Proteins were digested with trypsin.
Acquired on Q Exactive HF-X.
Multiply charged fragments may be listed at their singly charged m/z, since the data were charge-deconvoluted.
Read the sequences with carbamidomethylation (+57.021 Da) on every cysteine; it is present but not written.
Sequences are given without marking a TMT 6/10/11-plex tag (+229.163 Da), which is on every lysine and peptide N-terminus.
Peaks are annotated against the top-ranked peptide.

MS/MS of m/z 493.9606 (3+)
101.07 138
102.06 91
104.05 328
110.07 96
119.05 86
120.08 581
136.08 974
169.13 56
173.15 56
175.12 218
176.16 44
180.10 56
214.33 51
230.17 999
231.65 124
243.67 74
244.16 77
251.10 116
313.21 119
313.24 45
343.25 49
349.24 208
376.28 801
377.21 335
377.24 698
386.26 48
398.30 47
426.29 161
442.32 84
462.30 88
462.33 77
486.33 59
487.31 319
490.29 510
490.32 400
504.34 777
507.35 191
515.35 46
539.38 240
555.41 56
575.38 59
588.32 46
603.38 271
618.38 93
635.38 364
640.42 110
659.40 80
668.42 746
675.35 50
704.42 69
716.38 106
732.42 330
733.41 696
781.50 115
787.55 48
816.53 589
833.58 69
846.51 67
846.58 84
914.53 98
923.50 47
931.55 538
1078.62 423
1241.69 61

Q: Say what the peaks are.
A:
y1+ +K: 376.28
y2+ +Q: 504.34
y3+ +M: 635.38
b1+ +M[Oxidation]: 377.21
b2+ +I: 490.29
b3+ +L: 603.38
b4+ +E: 732.42
y2-H2O+: 486.33
y2-NH3+: 487.31
y2-NH3++: 244.16
b2-CH4SO+: 426.29
b3-CH4SO+: 539.38
b4-CH4SO+: 668.42
b5-CH4SO+: 781.50
a2+: 462.30
a3+: 575.38
a4+: 704.42
immonium Q: 101.07
immonium E: 102.06
immonium M: 104.05
cleaved tag: 230.17

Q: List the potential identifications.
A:
  M[Oxidation]ILEIMQK (very high, 99%)

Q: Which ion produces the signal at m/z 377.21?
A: m/z 377.21: b1+, the first residue (M), charge 1+.